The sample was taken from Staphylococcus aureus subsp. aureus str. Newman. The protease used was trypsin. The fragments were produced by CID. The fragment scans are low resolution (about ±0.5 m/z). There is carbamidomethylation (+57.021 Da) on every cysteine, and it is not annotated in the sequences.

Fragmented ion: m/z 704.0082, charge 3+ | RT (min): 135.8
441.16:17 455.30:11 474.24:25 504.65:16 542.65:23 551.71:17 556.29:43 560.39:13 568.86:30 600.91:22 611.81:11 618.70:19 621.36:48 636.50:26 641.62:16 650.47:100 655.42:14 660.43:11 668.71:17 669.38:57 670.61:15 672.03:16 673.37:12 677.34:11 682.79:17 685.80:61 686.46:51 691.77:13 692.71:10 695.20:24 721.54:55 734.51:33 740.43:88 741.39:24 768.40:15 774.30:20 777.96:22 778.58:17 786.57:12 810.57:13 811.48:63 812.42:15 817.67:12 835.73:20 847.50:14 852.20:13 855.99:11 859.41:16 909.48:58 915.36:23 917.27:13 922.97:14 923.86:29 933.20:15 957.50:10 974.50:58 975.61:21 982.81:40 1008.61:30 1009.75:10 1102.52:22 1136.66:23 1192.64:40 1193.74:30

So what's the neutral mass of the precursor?
2109.003 Da; that is (m/z − 1.00728) times 3.

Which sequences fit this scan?
  DLSHIEDVVQYAAIDYMK [near certain]

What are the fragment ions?
y3 441.16, b8++ 455.30, y4 556.29, b10++ 568.86, b11++ 650.47, y5 669.38, b12++ 685.80, b13++ 721.54, y6 740.43, y6 iso1 741.39, b14++ 777.96, y7 811.48, y7 iso1 812.42, b15++ 835.73, b8 909.48, b16++ 917.27, y8-NH3 957.50, y8 974.50, y8 iso1 975.61, b17++ 982.81, b9 1008.61, b9 iso1 1009.75, y9 1102.52, b10 1136.66

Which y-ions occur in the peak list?
y3, y4, y5, y6, y7, y8 and y9.

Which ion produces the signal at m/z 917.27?
The annotation at m/z 917.27 is b16++, which stands for the first 16 residues (DLSHIEDVVQYAAIDY), charge 2+.

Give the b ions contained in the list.
b8, b9, b10, b11, b12, b13, b14, b15, b16 and b17.